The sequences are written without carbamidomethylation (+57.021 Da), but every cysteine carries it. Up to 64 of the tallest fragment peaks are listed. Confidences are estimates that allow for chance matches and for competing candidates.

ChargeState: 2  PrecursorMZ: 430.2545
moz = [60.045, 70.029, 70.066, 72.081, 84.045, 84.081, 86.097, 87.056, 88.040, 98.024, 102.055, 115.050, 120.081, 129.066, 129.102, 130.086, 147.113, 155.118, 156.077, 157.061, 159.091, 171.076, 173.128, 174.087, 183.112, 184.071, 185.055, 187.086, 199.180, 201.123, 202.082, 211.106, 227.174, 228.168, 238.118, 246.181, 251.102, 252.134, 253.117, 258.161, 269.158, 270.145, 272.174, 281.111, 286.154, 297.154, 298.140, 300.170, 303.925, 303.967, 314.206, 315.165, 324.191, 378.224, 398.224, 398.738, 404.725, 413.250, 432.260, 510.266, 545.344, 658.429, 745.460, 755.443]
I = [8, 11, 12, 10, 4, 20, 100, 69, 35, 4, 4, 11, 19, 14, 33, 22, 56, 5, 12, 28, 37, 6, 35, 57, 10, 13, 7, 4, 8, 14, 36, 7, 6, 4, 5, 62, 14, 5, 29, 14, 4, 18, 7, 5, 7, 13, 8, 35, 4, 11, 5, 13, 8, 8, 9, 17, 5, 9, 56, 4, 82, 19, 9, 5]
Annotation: immonium L/I = 86.097 | y4 = 545.344 | a1 = 87.056 | y2 = 246.181 | a2 = 174.087 | y1 = 147.113 | y3 = 432.260 | immonium W = 159.091 | b2 = 202.082 | SL-CO internal = 173.128 | LW internal = 300.170 | y1-H2O = 129.102 | y1-NH3 = 130.086 | immonium K-NH3 = 84.081 | y5 = 658.429 | WV-CO internal = 258.161 | SL internal = 201.123 | b3-H2O = 297.154 | b2-H2O = 184.071 | b3 = 315.165 | SL-H2O internal = 183.112 | immonium V = 72.081 | y6 = 745.460 | LL-CO internal = 199.180 | b3-NH3 = 298.140 | immonium S = 60.045 | WV internal = 286.154 | b2-NH3 = 185.055 | LW-CO internal = 272.174 | LL internal = 227.174 | SLL internal = 314.206
Assignment: NSLLWVK
Assignment confidence: 0.50
Competing matches: NSILWVK [0.50]
The I/L forms fit the peaks equally well.
Observed mass: 858.494 Da

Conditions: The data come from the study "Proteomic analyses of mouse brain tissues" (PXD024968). The biological source of the sample is Mus musculus. Peptides were produced with trypsin as the protease. Peptides were fragmented with HCD and the spectra were recorded on Q Exactive HF.